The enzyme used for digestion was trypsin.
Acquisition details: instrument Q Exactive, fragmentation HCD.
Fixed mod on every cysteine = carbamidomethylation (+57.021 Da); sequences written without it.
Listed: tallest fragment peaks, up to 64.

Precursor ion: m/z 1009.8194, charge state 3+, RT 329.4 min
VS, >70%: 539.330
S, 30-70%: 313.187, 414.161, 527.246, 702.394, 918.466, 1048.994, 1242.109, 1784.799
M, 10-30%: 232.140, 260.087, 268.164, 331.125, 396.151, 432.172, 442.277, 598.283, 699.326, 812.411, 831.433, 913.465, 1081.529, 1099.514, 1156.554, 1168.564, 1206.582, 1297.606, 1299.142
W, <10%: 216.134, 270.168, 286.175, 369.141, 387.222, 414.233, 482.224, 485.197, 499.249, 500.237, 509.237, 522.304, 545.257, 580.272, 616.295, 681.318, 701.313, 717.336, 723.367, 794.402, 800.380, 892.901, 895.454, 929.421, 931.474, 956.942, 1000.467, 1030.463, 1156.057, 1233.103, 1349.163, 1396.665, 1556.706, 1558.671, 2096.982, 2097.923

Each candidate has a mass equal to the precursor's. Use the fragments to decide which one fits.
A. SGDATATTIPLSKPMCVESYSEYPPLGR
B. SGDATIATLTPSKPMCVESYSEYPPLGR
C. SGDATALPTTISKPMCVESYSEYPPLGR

Best fit: B
Matched b and y ions by option: 20 for A, 30 for B and 22 for C.

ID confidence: high, 99%
Interpreted peaks: 216.134: SK internal | 232.140: y2+ | 260.087: b3+ | 268.164: PLG internal | 270.168: y5++ | 286.175: ATI internal | 313.187: PSK internal | 331.125: b4+ | 387.222: TIAT internal | 414.161: b5-H2O+ | 414.233: TPSK internal | 432.172: b5+ | 442.277: y4+ | 522.304: y5-NH3+ | 527.246: b6-H2O+ | 539.330: y5+ | 545.257: b6+ | 598.283: b7-H2O+ | 616.295: b7+ | 699.326: b8-H2O+ | 701.313: PSKPMC internal | 702.394: y6+ | 717.336: b8+ | 812.411: b9-H2O+ | 831.433: y7+ | 892.901: y15++ | 913.465: b10-H2O+ | 918.466: y8+ | 931.474: b10+ | 956.942: y16++ | 1000.467: y17++ | 1048.994: y18++ | 1081.529: y9+ | 1099.514: y19++ | 1156.057: y20++ | 1156.554: y20++ iso1 | 1168.564: y10+ | 1206.582: y21++ | 1233.103: y22-H2O++ | 1242.109: y22++ | 1297.606: y11+ | 1349.163: y24++ | 1396.665: y12+ | 1556.706: y13+ | 1784.799: y15+ | 2096.982: y18+